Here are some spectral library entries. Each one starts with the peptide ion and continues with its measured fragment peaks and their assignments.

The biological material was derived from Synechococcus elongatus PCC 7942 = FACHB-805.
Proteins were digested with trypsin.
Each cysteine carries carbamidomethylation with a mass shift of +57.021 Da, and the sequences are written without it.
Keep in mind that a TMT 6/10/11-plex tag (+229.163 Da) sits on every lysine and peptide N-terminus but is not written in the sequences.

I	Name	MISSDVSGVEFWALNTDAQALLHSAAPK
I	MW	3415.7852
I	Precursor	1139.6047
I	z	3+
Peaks
110.072:30 immonium H
120.081:25 immonium F
136.076:16
159.092:18 immonium W
173.150:8
175.119:27
188.160:7
226.119:8
230.171:91 cleaved tag
248.181:100
301.119:15
329.238:8
345.198:8
361.211:9 b1+
376.276:44 y1+
393.148:7
401.235:8
473.329:46 y2+
474.296:8 b2+
486.324:8
491.304:9
494.753:7
514.318:11
544.366:13 y3+
573.341:10
615.367:8
615.404:12 y4+
617.813:8
638.371:13
702.436:19 y5+
714.429:7
763.386:20 b5+
786.420:22
801.436:8
815.475:8
830.531:8
839.494:20 y6+
862.456:13 b6+
888.464:8
899.506:20
915.471:7
945.490:19
949.485:7 b7+
952.579:6 y7+
976.517:8
987.551:7
998.573:28
1006.509:16 b8+
1029.539:14
1043.889:8
1053.219:12
1058.566:7
1076.900:11
1105.579:11 b9+
1109.924:6
1234.622:23 b10+
1243.661:9
1274.647:10
1294.144:9
1330.699:14
1381.692:16 b11+
1567.769:9 b12+
1638.805:9 b13+
1729.910:10
$$$$
Est. probability: 99%

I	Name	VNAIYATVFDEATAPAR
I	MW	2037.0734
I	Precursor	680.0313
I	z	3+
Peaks
110.072:24
112.087:7 immonium R-NH3
120.081:56 immonium F
133.043:8
133.086:46
136.076:76 immonium Y
155.081:12
158.092:7 y1-NH3+
159.092:7
169.097:8 int(AP)
173.129:9 int(TV-CO)
175.119:54 y1+
183.113:7 int(TV-H2O)
201.123:13 int(TV)
217.082:7 int(DE-CO)
229.119:6
229.130:10 y2-NH3+
230.170:57 cleaved tag
235.108:7 int(YA)
245.077:10 int(DE)
246.156:10 y2+
248.181:51
263.103:11 int(FD)
301.244:6 a1+
318.145:20
326.182:29 y3-NH3+
329.239:19 b1+
343.209:22 y3+
345.224:7
376.275:13
386.260:13
395.737:8
414.246:18 y4+
443.282:17 b2+
457.334:9
485.329:50
492.292:25
508.311:7
514.319:58 b3+
515.294:18 y5+
570.418:7
578.400:7
586.331:26 y6+
598.413:69
607.320:11
627.403:100 b4+
697.363:7 y7-H2O+
697.481:30
708.368:15
715.374:31 y7+
749.971:12
790.467:41 b5+
826.524:36
830.401:23 y8+
837.409:11
861.503:22 b6+
944.541:36 b7-H2O+
962.552:10 b7+
977.470:44 y9+
997.440:10
1076.537:7 y10+
1095.457:6
1111.483:9
1112.484:12
$$$$
Est. probability: 99%

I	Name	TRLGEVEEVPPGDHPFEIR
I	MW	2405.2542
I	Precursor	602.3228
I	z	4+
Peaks
110.072:75 immonium H
120.081:8 immonium F
136.076:8
158.093:6 y1-NH3+
173.150:7
175.119:54 y1+
186.153:4
211.779:6
211.794:11
212.592:8
212.600:24
212.609:8
229.186:14
230.170:93 cleaved tag
245.181:23
247.197:11
248.181:97
270.108:9 int(PGD)
285.156:5
288.203:21 y2+
315.259:10
317.193:10
319.218:9
329.275:16
331.187:6 y5++
343.254:29
367.161:28 int(PPGD)
374.172:5 int(PFE)
376.276:12
395.300:18
396.275:52
396.292:8
432.221:7
434.283:26
444.235:6
444.339:100
456.338:15
469.285:12
469.325:6
477.291:8
487.271:11
487.294:7
488.329:67
501.290:5
507.793:19 b7++
534.268:5 y9++
558.316:18
564.315:14 y4+
572.315:56 b8++
582.794:10 y10++
597.335:8
607.852:6
621.849:24 b9++
661.367:39 y5+
751.718:6
755.452:5
798.426:12 y6+
804.925:6 b13++
1014.588:4 b7+
1067.527:9 y9+
1115.628:7 a8+
1143.622:20 b8+
1214.701:7 a9+
1242.696:11 b9+
$$$$
Est. probability: 99%

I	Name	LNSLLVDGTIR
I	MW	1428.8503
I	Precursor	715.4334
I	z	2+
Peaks
110.072:68
116.071:7
120.081:22
136.076:50
158.093:12 y1-NH3+
171.149:6
173.150:8
175.119:62 y1+
230.170:100 cleaved tag
248.181:63
271.177:8 y2-NH3+
288.203:6 y2+
289.180:12
297.231:6
299.679:8
315.260:12 a1+
343.254:16 b1+
351.685:9
359.213:6
376.276:12
401.219:30
422.727:6
436.725:18
446.272:71 y4+
450.753:7
457.298:8 b2+
488.248:6
502.246:33
523.767:9
529.320:10
537.764:44
544.330:14 b3+
588.319:7
604.835:10
629.420:7 a4+
642.402:6
656.422:10
657.414:22 b4+
687.420:9
697.414:17
702.362:50
712.455:10
770.498:24 b5+
771.445:6
773.447:10 y7+
801.431:45
849.395:6
869.565:7 b6+
872.443:8
900.500:26
927.498:6
945.508:7
984.593:20 b7+
1046.526:10
1056.588:19
1074.521:23
1087.613:14 y10+
1142.664:6 b9+
1159.611:13
1200.692:7
1271.730:11
1272.736:16
1274.740:18
1275.740:21
$$$$
Est. probability: 99%